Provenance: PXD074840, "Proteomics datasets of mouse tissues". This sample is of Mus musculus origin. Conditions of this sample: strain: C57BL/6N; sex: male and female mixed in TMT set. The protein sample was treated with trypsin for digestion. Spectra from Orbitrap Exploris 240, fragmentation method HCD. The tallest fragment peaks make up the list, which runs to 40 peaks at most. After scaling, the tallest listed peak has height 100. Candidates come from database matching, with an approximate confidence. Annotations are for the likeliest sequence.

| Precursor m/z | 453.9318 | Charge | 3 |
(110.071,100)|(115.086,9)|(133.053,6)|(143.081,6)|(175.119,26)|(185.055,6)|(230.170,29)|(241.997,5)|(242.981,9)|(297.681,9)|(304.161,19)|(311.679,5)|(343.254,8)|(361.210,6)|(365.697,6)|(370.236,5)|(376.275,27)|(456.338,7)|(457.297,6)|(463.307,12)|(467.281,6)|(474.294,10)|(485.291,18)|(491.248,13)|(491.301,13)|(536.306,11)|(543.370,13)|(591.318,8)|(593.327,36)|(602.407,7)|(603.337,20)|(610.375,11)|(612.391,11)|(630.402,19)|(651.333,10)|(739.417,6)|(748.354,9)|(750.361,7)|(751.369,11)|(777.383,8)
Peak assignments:
376.275	y1 +K[TMT6plex]
536.306	y2 +C[Carbamidomethyl]
593.327	y3 +G
365.697	y4++ +H
343.254	b1 +[TMT6plex]-I
456.338	b2 +I
543.370	b3 +S
630.402	b4 +S
612.391	b4-H2O
602.407	a4
110.071	immonium H
230.170	whole tag
Proposed peptide: [TMT6plex]-IISSHGC[Carbamidomethyl]K[TMT6plex] - 99%
Mods: a TMT 6/10/11-plex tag on the N-terminus, carbamidomethylation on C7 and a TMT 6/10/11-plex tag on K8
Chemical formula: C53[13C]8H104N14[15N]2O16S
Calculated mass: 1358.7746 Da
Precursor mass error: -0.8 ppm
Explained intensity: 50%
Backbone bonds with an ion: 7 of 7
Protein's organism: Mus musculus
Precursor neutral mass: 1358.774 Da
Order not shown by the fragments: none